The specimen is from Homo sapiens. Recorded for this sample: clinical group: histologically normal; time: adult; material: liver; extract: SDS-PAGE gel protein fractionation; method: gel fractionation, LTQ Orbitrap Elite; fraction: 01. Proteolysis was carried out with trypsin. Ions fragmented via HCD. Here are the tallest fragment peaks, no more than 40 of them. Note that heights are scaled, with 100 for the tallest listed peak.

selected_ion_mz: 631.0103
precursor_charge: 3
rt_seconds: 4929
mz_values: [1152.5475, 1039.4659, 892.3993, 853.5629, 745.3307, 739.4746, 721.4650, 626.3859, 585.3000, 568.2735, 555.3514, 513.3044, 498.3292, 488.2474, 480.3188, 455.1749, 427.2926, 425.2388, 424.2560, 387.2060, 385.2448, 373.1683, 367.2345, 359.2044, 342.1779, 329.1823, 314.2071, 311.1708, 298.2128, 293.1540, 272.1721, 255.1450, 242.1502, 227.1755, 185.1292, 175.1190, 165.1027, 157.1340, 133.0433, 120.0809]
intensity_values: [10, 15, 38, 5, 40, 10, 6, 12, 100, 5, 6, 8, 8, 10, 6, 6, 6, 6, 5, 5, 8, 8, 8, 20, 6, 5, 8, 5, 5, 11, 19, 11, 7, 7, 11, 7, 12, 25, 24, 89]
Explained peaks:
120.0809,imm. F
133.0433,imm. C(cam)
157.1340,a(2)
175.1190,y(1)
185.1292,b(2)
227.1755,int. IL
242.1502,int. LQ
255.1450,y(2)-NH3
272.1721,y(2)
293.1540,y(5)++
298.2128,b(3)
311.1708,int. LQS-H2O
314.2071,int. SLL
329.1823,int. LQS
342.1779,y(3)-NH3
359.2044,y(3)
373.1683,y(6)++
427.2926,int. SLLL
455.1749,int. FFC[+57.0215]
488.2474,y(4)
513.3044,b(5)
568.2735,y(5)-NH3
585.3000,y(5)
626.3859,b(6)
721.4650,b(7)-H2O
739.4746,b(7)
745.3307,y(6)
892.3993,y(7)
1039.4659,y(8)
1152.5475,y(9)
Matches:
1) AILQSLLLFFC[+57.0215]PESPR (confidence 98%)
Modifications: carbamidomethylation on C11
Molecular formula: C88H139N21O23S
Error: +0.9 ppm
Intensity explained: 89%
Protein match: Solute carrier family 2, facilitated glucose transporter member 2 (SLC2A2, P11168)
Species: Homo sapiens
Neutral mass: 1890.009 Da